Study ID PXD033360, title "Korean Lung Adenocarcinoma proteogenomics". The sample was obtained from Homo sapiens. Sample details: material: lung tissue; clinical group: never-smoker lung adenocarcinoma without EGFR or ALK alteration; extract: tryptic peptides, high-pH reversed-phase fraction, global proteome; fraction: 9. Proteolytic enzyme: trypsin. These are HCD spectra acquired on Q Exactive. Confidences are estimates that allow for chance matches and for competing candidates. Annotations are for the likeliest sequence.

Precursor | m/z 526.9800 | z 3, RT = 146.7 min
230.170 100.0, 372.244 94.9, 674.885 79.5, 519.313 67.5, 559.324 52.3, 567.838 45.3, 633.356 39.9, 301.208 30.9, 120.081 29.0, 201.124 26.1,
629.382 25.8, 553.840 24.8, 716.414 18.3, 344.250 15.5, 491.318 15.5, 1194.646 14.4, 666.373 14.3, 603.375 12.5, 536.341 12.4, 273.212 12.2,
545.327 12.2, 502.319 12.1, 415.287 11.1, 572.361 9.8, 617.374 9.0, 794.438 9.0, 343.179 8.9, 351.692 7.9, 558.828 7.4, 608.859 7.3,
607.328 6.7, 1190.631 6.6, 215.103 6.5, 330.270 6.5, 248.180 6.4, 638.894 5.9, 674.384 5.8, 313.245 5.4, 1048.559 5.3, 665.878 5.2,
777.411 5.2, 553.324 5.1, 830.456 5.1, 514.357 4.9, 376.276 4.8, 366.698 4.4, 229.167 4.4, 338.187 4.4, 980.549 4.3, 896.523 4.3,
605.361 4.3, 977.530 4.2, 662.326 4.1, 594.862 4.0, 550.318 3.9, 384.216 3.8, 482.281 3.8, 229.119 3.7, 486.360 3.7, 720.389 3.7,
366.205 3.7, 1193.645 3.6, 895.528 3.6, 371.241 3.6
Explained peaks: 120.081: immonium F, 201.124: int DI-CO, 215.103: int VD, 229.119: int DI, 230.170: cleaved tag, 273.212: a1, 301.208: b1, 344.250: a2, 372.244: b2, 415.287: int GK[+229.1629], 491.318: a3, 502.319: int SGK[+229.1629], 514.357: int GK[+229.1629]V, 519.313: b3, 558.828: b7-H2O^2+, 559.324: b7-NH3^2+, 567.838: b7^2+, 572.361: int K[+229.1629]VD, 605.361: a4, 608.859: b8-NH3^2+, 617.374: b8^2+, 629.382: int GK[+229.1629]VD, 633.356: b4, 665.878: b9-H2O^2+, 666.373: b9-NH3^2+, 674.885: b9^2+, 720.389: b5, 777.411: b6
Match: [+229.1629]-AAFNSGK[+229.1629]VDIV - 0.99
Mods: a TMT 6/10/11-plex tag on the N-terminus and a TMT 6/10/11-plex tag on K7; Chemical formula: C66[13C]8H121N15[15N]2O20; Precursor mass error: -0.1 ppm; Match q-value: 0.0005; Protein match: Glyceraldehyde-3-phosphate dehydrogenase (GAPDH, P04406); Species: Homo sapiens; Order not fixed by the main ion series: I10-V11